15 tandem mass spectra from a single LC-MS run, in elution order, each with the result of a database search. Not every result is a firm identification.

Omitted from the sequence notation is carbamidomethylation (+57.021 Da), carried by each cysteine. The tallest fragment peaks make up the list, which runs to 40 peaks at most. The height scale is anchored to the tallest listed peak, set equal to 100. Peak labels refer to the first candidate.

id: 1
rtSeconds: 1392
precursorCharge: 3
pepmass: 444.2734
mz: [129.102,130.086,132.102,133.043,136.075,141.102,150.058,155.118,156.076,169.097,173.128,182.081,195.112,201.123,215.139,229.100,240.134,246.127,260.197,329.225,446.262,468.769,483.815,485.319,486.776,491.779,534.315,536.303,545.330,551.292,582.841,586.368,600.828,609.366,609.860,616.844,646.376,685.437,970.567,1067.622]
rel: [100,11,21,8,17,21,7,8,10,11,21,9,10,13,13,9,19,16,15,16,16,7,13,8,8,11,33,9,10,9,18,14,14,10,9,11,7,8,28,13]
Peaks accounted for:
132.102,y1+
260.197,y2+
446.262,y4+
545.330,y5+
646.376,y6+
201.123,b2+
485.319,b4+
586.368,b5+
685.437,b6+
173.128,a2+
Proposed sequence: VTRKTVTVGEKL, probability 99%
Molecular formula: C58H107N17O18; Precursor mass error: +0.3 ppm; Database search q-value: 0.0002; Protein: Unconventional myosin-IXa (MYO9A, B2RTY4); Location: 471-482; Taxon: Homo sapiens; Measured neutral mass: 1329.798 Da

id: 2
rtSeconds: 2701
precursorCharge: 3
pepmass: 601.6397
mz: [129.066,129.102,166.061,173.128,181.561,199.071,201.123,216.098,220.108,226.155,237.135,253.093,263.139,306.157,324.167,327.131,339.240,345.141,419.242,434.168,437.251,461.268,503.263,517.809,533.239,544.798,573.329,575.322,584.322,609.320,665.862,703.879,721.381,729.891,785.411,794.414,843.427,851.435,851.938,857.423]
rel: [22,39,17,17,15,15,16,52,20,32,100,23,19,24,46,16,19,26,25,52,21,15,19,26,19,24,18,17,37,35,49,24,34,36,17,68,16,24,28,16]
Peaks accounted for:
434.168,y3+
533.239,y4+
544.798,y9++
609.320,y10++
665.862,y11++
729.891,y12++
794.414,y13++
851.435,y14++
216.098,b2+
345.141,b3+
721.381,y12-NH3++
785.411,y13-H2O++
199.071,b2-NH3+
327.131,b3-H2O+
237.135,VH internal
253.093,HD internal
851.938,y14++ isotope
Proposed sequence: TNEQLESARKIVHDY, probability 99%
Molecular formula: C77H123N23O27; Precursor mass error: +0.8 ppm; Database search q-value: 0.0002; Protein: Sideroflexin-1 (SFXN1, Q9H9B4); Location: 40-54; Taxon: Homo sapiens; Measured neutral mass: 1801.897 Da

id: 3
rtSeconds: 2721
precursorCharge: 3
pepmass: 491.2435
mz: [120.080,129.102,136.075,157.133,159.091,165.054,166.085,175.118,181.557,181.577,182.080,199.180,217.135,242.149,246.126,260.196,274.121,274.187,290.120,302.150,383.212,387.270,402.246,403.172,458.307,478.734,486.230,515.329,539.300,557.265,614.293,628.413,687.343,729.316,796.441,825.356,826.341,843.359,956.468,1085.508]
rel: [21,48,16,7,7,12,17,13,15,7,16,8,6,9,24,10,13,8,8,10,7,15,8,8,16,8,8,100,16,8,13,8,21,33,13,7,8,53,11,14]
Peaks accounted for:
402.246,y3+
539.300,y4+
796.441,y7+
956.468,y8+
478.734,y8++
1085.508,y9+
274.121,b2+
246.126,a2+
Proposed sequence: ICIECSGIHRNL, probability 99%
Molecular formula: C60H102N20O19S2; Precursor mass error: +1.0 ppm; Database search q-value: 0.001; Protein: Arf-GAP with GTPase, ANK repeat and PH domain-containing protein 2 (AGAP2, Q99490); Location: 965-976; Taxon: Homo sapiens; Measured neutral mass: 1470.709 Da

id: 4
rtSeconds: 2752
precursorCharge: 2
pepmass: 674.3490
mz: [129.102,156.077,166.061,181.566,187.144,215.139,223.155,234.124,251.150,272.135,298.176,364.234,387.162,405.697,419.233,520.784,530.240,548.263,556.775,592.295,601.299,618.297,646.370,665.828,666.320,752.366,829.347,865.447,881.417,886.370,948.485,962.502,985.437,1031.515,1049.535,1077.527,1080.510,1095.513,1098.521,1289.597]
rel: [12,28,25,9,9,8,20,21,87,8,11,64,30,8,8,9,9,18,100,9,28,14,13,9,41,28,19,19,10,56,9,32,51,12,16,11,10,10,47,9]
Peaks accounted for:
948.485,y9+
215.139,b2+
752.366,b8+
865.447,b9+
1049.535,b11-H2O+
187.144,a2+
665.828,parent-NH3++
Proposed sequence: TLQGHSGAITTVY, probability 90%
Molecular formula: C59H94N16O20; Precursor mass error: +0.3 ppm; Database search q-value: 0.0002; Protein: Sterol regulatory element-binding protein cleavage-activating protein (SCAP, Q12770); Location: 1114-1126; Taxon: Homo sapiens; Measured neutral mass: 1346.683 Da

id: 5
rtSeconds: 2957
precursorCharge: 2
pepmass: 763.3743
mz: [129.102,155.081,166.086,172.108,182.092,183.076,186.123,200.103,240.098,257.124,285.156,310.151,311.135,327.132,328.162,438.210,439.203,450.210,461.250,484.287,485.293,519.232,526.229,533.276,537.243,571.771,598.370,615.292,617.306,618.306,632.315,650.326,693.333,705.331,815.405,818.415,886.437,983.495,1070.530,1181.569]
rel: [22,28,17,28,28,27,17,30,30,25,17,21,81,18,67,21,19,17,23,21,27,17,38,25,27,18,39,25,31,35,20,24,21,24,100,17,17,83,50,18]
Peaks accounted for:
166.086,y1+
617.306,y5+
815.405,y7+
886.437,y8+
983.495,y9+
1070.530,y10+
200.103,b2+
328.162,b3+
1181.569,y11-NH3+
182.092,b2-H2O+
183.076,b2-NH3+
310.151,b3-H2O+
311.135,b3-NH3+
438.210,b4-H2O+
526.229,b5-NH3+
693.333,b7-H2O+
571.771,b11-H2O++
615.292,b12-H2O++
172.108,a2+
257.124,QQ internal
450.210,PTHN internal
537.243,PTHNS internal
650.326,PTHNSL internal
Proposed sequence: QAQQSPAPTHNSLF, probability 99%
Molecular formula: C66H100N20O22; Precursor mass error: +1.3 ppm; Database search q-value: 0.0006; Protein: Fatty acid synthase (FASN, P49327); Location: 2322-2335; Taxon: Homo sapiens; Measured neutral mass: 1524.734 Da

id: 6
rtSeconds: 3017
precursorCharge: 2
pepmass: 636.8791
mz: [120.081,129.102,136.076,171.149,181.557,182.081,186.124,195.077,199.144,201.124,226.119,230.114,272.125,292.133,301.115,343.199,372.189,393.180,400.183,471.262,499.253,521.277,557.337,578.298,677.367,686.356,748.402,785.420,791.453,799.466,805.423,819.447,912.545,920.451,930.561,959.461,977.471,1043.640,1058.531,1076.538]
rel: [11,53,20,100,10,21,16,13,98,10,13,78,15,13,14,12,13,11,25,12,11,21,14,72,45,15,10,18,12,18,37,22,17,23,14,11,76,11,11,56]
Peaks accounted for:
930.561,y8+
1043.640,y9+
230.114,b2+
343.199,b3+
912.545,y8-H2O+
Proposed sequence: TQIKQKVDSLL, probability 60%; else something else, probability 40%
Measured neutral mass: 1271.744 Da

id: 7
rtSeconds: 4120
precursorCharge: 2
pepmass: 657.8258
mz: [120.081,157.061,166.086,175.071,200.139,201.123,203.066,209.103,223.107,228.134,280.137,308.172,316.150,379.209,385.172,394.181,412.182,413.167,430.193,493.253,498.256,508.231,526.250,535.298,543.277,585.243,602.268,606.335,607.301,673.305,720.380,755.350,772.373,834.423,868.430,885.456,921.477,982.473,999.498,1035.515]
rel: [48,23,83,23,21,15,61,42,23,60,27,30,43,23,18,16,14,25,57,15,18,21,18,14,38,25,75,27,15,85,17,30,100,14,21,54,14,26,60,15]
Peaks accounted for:
166.086,y1+
223.107,y2+
602.268,y6+
673.305,y7+
772.373,y8+
885.456,y9+
999.498,y10+
203.066,b2+
316.150,b3+
430.193,b4+
543.277,b5+
921.477,b9+
1035.515,b10+
585.243,y6-NH3+
755.350,y8-NH3+
868.430,y9-NH3+
982.473,y10-NH3+
412.182,b4-H2O+
413.167,b4-NH3+
526.250,b5-NH3+
175.071,a2+
200.139,LN-CO internal
209.103,AH internal
228.134,LN internal
308.172,VAH internal
379.209,VAHA internal
394.181,AHAN internal
120.081,immonium F
Proposed sequence: SDLNLVAHANGGF, probability 99%
Molecular formula: C57H87N17O19; Precursor mass error: +0.5 ppm; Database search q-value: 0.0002; Protein: Synapsin-1 (SYN1, P17600); Location: 149-161; Taxon: Homo sapiens; Measured neutral mass: 1313.637 Da

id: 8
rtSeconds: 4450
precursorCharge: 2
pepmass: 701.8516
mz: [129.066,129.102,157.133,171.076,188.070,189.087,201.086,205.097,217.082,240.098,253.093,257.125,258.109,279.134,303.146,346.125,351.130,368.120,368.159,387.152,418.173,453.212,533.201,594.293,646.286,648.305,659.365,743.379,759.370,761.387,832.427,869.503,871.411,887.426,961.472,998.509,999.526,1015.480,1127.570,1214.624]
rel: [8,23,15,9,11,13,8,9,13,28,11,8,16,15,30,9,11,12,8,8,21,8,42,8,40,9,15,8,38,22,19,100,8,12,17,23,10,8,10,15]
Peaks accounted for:
205.097,y1+
659.365,y5+
869.503,y7+
1127.570,y9+
1214.624,y10+
189.087,b2+
171.076,b2-H2O+
258.109,b3-H2O+
387.152,b4-H2O+
346.125,SEE internal
Proposed sequence: STSEEPLGRQLW, probability 90%
Molecular formula: C61H95N17O21; Precursor mass error: -0.1 ppm; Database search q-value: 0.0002; Protein: Arf-GAP with GTPase, ANK repeat and PH domain-containing protein 2 (AGAP2, Q99490); Location: 1048-1059; Taxon: Homo sapiens; Measured neutral mass: 1401.689 Da

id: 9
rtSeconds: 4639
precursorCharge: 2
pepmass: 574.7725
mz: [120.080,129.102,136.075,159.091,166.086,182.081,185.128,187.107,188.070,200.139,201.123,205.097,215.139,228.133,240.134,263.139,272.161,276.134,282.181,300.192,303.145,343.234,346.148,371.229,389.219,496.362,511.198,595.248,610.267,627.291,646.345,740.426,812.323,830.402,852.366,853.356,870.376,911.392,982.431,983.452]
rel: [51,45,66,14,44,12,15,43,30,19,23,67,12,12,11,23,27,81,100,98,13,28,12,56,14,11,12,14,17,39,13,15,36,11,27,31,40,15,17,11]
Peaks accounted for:
166.086,y1+
276.134,b2+
627.291,b5+
870.376,b8+
983.452,b9+
511.198,b4-NH3+
610.267,b5-NH3+
852.366,b8-H2O+
853.356,b8-NH3+
228.133,VAG internal
120.080,immonium F
Proposed sequence: QFHDVAGDIF, probability 90%
Molecular formula: C53H73N13O16; Precursor mass error: +0.5 ppm; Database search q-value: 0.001; Protein: Glucose-6-phosphate 1-dehydrogenase (G6PD, P11413); Location: 372-381; Taxon: Homo sapiens; Measured neutral mass: 1147.530 Da

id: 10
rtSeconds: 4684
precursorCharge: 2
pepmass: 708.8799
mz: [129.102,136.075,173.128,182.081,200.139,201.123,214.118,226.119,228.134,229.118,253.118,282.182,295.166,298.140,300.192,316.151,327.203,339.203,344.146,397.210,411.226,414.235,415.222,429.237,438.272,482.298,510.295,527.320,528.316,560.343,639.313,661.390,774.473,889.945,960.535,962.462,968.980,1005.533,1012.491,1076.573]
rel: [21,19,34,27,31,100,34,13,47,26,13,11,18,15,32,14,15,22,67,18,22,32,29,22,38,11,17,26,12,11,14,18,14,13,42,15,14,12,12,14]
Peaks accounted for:
560.343,y6+
661.390,y7+
774.473,y8+
960.535,y10+
229.118,b2+
344.146,b3+
414.235,y5-H2O+
528.316,y11-H2O++
201.123,a2+
316.151,a3+
Proposed sequence: IDDIGEITKGTAAL, probability 90%
Molecular formula: C61H105N15O23; Precursor mass error: -3.9 ppm; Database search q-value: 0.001; Protein: Protein piccolo (PCLO, Q9Y6V0); Location: 4049-4062; Taxon: Homo sapiens; Measured neutral mass: 1415.745 Da

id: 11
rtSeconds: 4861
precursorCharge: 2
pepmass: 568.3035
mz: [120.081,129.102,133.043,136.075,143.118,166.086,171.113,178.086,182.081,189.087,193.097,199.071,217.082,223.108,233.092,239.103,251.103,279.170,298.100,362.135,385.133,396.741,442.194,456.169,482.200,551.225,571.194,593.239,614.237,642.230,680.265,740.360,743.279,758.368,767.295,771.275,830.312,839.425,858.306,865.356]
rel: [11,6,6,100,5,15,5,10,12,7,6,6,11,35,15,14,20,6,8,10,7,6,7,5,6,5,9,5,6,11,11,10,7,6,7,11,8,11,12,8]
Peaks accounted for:
166.086,y1+
279.170,y2+
442.194,b4+
758.368,b7+
740.360,b7-H2O+
839.425,b8-H2O+
120.081,immonium F
Proposed sequence: [+42.0106]-AEQATKSVLF, probability 90%
Molecular formula: C51H82N12O17; Precursor mass error: +0.3 ppm; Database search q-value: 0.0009; Protein: Low molecular weight phosphotyrosine protein phosphatase (ACP1, P24666); Location: 2-11; Taxon: Homo sapiens; Measured neutral mass: 1134.592 Da

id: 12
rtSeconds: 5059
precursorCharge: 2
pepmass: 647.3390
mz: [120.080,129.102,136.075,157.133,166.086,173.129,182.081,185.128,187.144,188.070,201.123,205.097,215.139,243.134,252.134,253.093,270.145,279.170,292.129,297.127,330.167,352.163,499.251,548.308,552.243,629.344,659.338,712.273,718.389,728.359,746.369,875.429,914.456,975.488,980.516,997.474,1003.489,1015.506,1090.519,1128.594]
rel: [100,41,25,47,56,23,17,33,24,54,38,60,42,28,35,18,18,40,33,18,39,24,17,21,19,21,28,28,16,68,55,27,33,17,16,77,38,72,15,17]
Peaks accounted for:
166.086,y1+
279.170,y2+
548.308,y5+
659.338,b7+
330.167,b7++
746.369,b8+
914.456,b10+
1015.506,b11+
1128.594,b12+
728.359,b8-H2O+
499.251,b11-H2O++
252.134,PAT-H2O internal
270.145,PAT internal
120.080,immonium F
Proposed sequence: SKDGASLSPATLF, probability 90%
Molecular formula: C57H92N14O20; Precursor mass error: +1.7 ppm; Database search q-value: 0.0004; Protein: 1-phosphatidylinositol 4,5-bisphosphate phosphodiesterase delta-3 (PLCD3, Q8N3E9); Location: 769-781; Taxon: Homo sapiens; Measured neutral mass: 1292.663 Da

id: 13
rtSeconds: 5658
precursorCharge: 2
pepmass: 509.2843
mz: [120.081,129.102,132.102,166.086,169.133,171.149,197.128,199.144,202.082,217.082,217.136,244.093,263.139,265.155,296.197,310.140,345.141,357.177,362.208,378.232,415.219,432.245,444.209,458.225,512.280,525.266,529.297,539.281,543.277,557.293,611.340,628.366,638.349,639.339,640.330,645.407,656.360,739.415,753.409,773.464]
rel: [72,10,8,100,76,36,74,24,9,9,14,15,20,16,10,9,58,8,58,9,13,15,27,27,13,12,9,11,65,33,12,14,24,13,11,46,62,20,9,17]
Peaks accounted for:
166.086,y1+
265.155,y2+
362.208,y3+
199.144,b2+
415.219,b4+
543.277,b5+
656.360,b6+
753.409,b7+
525.266,b5-H2O+
638.349,b6-H2O+
639.339,b6-NH3+
171.149,a2+
628.366,a6+
169.133,PV-CO internal
197.128,PV internal
217.082,TD internal
244.093,DQ internal
345.141,TDQ internal
357.177,DQI internal
444.209,VTDQ internal
458.225,TDQI internal
120.081,immonium F
Proposed sequence: VVTDQIPVF, probability 99%
Molecular formula: C48H76N10O14; Precursor mass error: -0.2 ppm; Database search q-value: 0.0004; Protein: Transmembrane glycoprotein NMB (GPNMB, Q14956); Location: 231-239; Taxon: Homo sapiens; Measured neutral mass: 1016.554 Da

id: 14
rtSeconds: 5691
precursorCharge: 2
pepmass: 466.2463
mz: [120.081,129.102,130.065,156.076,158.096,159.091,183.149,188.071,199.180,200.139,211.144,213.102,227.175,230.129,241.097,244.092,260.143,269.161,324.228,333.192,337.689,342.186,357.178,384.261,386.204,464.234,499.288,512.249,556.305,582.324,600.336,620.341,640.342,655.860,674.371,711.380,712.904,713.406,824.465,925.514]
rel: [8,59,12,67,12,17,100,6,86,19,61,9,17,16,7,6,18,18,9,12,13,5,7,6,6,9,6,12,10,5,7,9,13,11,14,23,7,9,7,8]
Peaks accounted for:
333.192,y2+
464.234,y3+
674.371,y5+
337.689,y5++
230.129,a2+
159.091,immonium W
Proposed sequence: WAPIMKW, probability 90%
Molecular formula: C47H66N10O8S; Precursor mass error: -0.6 ppm; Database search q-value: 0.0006; Protein: Mitochondrial pyruvate carrier 2 (MPC2, O95563); Location: 44-50; Taxon: Homo sapiens; Measured neutral mass: 930.478 Da

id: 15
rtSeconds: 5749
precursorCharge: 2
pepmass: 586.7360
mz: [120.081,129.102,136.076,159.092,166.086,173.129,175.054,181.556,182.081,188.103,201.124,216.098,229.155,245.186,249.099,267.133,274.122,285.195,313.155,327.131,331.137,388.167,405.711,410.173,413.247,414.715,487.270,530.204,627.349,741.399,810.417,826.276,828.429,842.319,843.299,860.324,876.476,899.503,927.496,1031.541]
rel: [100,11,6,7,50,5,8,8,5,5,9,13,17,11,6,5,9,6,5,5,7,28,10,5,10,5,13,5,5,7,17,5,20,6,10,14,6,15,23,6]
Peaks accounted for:
166.086,y1+
313.155,y2+
216.098,b2+
860.324,b8+
842.319,b8-H2O+
843.299,b8-NH3+
188.103,a2+
120.081,immonium F
159.092,immonium W
Proposed sequence: NTDWGDNGFF, probability 90%
Molecular formula: C53H65N13O18; Precursor mass error: +0.3 ppm; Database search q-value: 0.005; Protein: Cathepsin B (CTSB, P07858); Location: 301-310; Taxon: Homo sapiens; Measured neutral mass: 1171.457 Da

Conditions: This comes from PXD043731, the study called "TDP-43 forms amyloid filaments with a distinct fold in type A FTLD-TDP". The sample analysed here came from Homo sapiens. Sarkosyl-insoluble, pronase-treated TDP-43 filaments dissolved in HFIP, reduced, alkylated, chymotrypsin-digested, STAGE-tip fractionated; nanoLC C18 (HSS T3) on Orbitrap Eclipse, DDA HCD MS2. Digest: chymotrypsin. The peptide ions were fragmented by HCD; the mass spectrometer was Orbitrap Eclipse.